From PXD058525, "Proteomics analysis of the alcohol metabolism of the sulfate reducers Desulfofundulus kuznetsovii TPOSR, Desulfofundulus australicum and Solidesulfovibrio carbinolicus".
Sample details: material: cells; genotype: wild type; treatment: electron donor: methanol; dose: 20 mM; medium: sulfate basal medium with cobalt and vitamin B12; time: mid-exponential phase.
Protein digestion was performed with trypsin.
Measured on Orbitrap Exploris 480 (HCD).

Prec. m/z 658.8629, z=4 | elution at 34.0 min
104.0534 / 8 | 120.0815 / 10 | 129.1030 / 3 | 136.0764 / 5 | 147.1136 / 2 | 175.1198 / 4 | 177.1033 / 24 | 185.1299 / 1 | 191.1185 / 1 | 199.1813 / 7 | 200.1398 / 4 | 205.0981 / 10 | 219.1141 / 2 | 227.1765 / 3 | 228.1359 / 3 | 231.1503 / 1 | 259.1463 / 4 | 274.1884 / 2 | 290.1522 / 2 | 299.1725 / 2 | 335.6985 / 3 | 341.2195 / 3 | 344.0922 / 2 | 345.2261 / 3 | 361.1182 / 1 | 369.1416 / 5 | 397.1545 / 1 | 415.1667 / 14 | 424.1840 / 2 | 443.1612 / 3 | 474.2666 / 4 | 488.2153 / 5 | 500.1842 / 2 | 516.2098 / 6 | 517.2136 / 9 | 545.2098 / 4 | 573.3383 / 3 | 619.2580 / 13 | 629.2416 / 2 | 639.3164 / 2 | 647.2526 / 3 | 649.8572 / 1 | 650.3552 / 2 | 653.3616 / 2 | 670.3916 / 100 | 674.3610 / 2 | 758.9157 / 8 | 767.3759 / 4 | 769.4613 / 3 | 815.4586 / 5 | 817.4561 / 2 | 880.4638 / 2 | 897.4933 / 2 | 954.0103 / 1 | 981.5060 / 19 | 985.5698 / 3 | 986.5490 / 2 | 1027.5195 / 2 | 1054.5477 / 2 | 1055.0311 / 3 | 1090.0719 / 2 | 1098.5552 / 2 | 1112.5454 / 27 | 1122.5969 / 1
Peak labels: 147.1136 y1, 985.5698 y9, 758.9157 y14++, 815.4586 y15++, 954.0103 y17++, 674.3610 y18+++, 1054.5477 y19++, 1090.0719 y20++, 227.1765 b2, 341.2195 b3, 129.1030 y1-H2O, 199.1813 a2, 136.0764 Y immonium
What it could be:
* LLNLASNNYLGLSHHPDLIEASIK (prob. 0.90)
PTMs: none
Formula: C118H190N32O36
Share of listed intensity explained: 12%
Cleavages seen: 10 of 23
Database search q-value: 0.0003
From protein: 8-amino-7-ketopelargonate synthase (bioF, A0A4P6HJD4)
Protein positions: 44-67
Observed mass: 2631.422 Da